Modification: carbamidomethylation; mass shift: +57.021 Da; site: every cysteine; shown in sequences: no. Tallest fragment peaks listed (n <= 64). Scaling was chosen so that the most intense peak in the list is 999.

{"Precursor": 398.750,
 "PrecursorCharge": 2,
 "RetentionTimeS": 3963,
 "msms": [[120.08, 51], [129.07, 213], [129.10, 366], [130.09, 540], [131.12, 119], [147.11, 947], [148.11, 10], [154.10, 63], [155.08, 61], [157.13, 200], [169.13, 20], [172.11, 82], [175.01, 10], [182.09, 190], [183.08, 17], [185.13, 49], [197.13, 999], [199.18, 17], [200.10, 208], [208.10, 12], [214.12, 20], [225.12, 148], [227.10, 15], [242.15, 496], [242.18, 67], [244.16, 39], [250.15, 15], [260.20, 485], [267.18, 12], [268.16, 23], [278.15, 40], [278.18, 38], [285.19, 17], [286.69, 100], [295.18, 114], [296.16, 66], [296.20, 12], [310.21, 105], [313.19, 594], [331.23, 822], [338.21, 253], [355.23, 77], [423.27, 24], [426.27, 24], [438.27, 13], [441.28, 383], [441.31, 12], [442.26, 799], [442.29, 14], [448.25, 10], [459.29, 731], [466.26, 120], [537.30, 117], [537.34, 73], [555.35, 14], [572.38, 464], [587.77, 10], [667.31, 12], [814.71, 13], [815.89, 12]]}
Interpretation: (-17.03)-QIIQAIK [confident, 99%]
Molecular formula: C37H65N9O10
Theoretical neutral mass: 795.4854 Da
Bonds covered: 5 of 6
Protein match: Dolichyl-diphosphooligosaccharide--protein glycosyltransferase subunit 3 (OST3, P48439)
Measured neutral mass: 795.485 Da
Residues the ladder does not order: Q1-I2
Matched peaks: {"y1-H2O": 129.10, "y1-NH3": 130.09, "y1": 147.11, "int. AI-CO": 157.13, "int. QA-CO": 172.11, "int. AI": 185.13, "a2": 197.13, "int. QA": 200.10, "b2-NH3": 208.10, "b2": 225.12, "int. IQ": 242.15, "y2-H2O": 242.18, "y2": 260.20, "y5-NH3++": 278.18, "y5++": 286.69, "a3": 310.21, "int. IQA": 313.19, "y3": 331.23, "b3": 338.21, "int. IIQ": 355.23, "int. IIQA": 426.27, "a4": 438.27, "y4-H2O": 441.28, "y4-NH3": 442.26, "b4-H2O": 448.25, "y4": 459.29, "b4": 466.26, "b5": 537.30, "y5-NH3": 555.35, "y5": 572.38}

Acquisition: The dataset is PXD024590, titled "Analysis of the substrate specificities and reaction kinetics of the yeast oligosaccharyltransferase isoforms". The sample is from Saccharomyces cerevisiae. Sample conditions: strain: BY4742 derivative; material: purified oligosaccharyltransferase complex; genotype: OST3 complex only (ost6 deletion, OST3 overexpression, OST4-1D4 tag); extract: tryptic peptides, EndoH deglycosylated. Enzyme: trypsin. How were the spectra acquired? On Q Exactive, using HCD.